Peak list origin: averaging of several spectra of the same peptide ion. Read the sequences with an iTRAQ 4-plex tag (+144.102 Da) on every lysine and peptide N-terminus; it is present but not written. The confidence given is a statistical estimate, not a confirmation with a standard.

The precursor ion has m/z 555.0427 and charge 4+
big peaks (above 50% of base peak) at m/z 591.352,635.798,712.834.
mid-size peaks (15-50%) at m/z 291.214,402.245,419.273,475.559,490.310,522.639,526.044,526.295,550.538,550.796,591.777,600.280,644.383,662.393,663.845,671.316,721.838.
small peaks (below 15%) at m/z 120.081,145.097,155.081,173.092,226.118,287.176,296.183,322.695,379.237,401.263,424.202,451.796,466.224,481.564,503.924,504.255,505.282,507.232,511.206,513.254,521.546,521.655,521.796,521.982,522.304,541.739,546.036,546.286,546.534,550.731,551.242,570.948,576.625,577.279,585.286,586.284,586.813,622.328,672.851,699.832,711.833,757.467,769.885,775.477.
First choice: KGS[Phospho]EQDSVAATLATAQK [0.65] or KGSEQDS[Phospho]VAATLATAQK [0.30]
The peaks do not settle the modification site.
Protein match: Coiled-coil and C2 domain-containing protein 1B (Cc2d1b, Q8BRN9) | Location: 453-469 | Organism: Mus musculus
Annotated peaks for the first candidate: 291.214 y1+ +K, 419.273 y2+ +Q, 490.310 y3+ +A, 591.352 y4+ +T, 296.183 y4++, 662.393 y5+ +A, 775.477 y6+ +L, 507.232 b6++, 600.280 b8++ +SV, 635.798 b9++ +A, 671.316 b10++ +A, 721.838 b11++ +T, 401.263 y2-H2O+, 402.245 y2-NH3+, 287.176 y4-H2O++, 644.383 y5-H2O+, 322.695 y5-H2O++, 757.467 y6-H2O+, 379.237 y6-H2O++, 541.739 b7-H2O++, 586.813 b9-H3PO4++, 622.328 b10-H3PO4++, 672.851 b11-H3PO4++, 712.834 b11-H2O++, 550.538 parent-H2O++++, 145.097 internal AT-CO, 155.081 internal AT-H2O, 173.092 internal AT, 550.796 parent-H2O++++ iso1

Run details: The sample is from Mus musculus. Fragmentation: HCD.